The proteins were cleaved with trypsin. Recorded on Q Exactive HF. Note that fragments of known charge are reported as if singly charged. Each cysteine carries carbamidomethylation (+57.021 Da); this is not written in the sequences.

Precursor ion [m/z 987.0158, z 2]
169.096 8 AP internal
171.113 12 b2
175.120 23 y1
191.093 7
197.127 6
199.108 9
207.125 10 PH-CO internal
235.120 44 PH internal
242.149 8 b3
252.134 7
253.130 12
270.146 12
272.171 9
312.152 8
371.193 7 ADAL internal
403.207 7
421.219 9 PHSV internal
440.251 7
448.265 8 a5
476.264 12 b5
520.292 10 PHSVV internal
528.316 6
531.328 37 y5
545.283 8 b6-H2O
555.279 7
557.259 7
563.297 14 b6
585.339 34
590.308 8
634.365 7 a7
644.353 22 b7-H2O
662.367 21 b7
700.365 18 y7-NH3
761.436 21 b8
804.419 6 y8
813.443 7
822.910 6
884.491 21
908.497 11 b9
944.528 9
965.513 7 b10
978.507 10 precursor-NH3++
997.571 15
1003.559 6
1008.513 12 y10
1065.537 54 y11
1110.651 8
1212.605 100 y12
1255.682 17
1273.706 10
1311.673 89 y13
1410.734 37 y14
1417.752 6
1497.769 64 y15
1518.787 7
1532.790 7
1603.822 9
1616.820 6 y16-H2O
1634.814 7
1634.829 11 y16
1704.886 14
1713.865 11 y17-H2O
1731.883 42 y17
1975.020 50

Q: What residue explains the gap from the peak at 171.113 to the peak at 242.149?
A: The step is 71.036; alanine (A) has residue mass 71.037 and matches it.

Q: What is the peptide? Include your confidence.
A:
* LGAPHSVVFGGFSADALATR - very high, 99%